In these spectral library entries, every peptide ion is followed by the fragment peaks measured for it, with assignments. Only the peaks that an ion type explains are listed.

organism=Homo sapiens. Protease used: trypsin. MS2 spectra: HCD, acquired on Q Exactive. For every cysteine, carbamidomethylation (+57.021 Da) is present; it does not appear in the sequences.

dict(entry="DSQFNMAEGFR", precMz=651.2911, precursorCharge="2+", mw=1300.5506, ions=[(101.072, 1000, "Imm-Q"), (104.054, 533, "Imm-M"), (120.082, 717, "Imm-F"), (175.072, 196, "a2"), (175.122, 619, "y1"), (313.113, 267, "b3-H2O"), (379.213, 316, "y3"), (508.256, 224, "y4"), (579.297, 533, "y5"), (710.335, 381, "y6"), (824.384, 765, "y7"), (1169.537, 196, "y10-NH3")])
ID confidence: 0.99